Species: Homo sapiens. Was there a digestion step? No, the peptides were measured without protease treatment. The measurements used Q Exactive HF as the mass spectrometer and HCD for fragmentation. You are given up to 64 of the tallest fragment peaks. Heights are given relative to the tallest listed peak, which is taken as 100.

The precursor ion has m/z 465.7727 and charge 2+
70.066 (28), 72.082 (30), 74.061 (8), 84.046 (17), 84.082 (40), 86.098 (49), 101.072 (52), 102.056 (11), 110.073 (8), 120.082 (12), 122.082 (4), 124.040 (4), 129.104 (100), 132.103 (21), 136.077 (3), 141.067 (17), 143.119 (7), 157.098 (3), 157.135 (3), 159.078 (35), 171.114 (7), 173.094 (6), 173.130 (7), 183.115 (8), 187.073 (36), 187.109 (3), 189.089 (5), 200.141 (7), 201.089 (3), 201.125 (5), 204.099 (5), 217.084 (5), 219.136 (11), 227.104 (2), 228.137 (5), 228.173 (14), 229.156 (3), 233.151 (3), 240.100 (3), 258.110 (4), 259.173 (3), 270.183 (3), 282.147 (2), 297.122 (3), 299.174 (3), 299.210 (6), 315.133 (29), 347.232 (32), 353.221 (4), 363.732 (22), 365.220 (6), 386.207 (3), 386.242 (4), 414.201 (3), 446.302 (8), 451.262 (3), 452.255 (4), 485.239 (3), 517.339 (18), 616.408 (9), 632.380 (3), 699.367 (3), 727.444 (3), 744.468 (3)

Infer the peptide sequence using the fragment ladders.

A neutral mass of 929.531 Da follows from the precursor at m/z 465.7727 with charge 2+.

y ions read from the C-terminal end; the starting point is water plus a proton (19.018):
y1 132.103: +113.085 = L/I
y2 219.136: +87.033 = S
y3 347.232: +128.096 = K
y4 446.302: +99.070 = V
y5 517.339: +71.037 = A
y6 616.408: +99.069 = V
y7 744.468: +128.060 = Q
Beyond the last y ion, up to the whole peptide (MH+): 186.07 = possibly W, or A + D, or E + G (order not shown)

b series from the N-terminal end, starting value H+ (1.007):
b? 187.073: +186.066 = possibly W, or A + D, or E + G (order not shown)
b? 315.133: +128.060 = Q
b? 414.201: +99.068 = V
b? 485.239: +71.038 = A

What the steps support is <gap 186.066>QVAVKSL; they leave the rest open. L is written for L/I.

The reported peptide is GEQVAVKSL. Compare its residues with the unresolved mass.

186.066 = GE (calculated 186.064)
The whole peptide comes to 929.518 Da, against 929.531 measured.

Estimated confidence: 99%
Identified fragments: 72.082: immonium V; 84.046: immonium E-H2O; 84.082: immonium K-NH3; 86.098: immonium L/I; 101.072: immonium Q; 102.056: immonium E; 132.103: y1; 143.119: VA-CO internal; 159.078: a2; 171.114: VA internal; 187.073: b2; 200.141: QV-CO internal; 201.125: y2-H2O; 219.136: y2; 228.137: QV internal; 228.173: VK internal; 240.100: EQ-H2O internal; 258.110: EQ internal; 259.173: y5(2+); 270.183: VAV internal; 297.122: b3-H2O; 299.174: QVA internal; 299.210: AVK internal; 315.133: b3; 347.232: y3; 363.732: y7-H2O(2+); 386.207: a4; 386.242: AVKS internal; 414.201: b4; 446.302: y4; 485.239: b5; 517.339: y5; 616.408: y6; 727.444: y7-NH3; 744.468: y7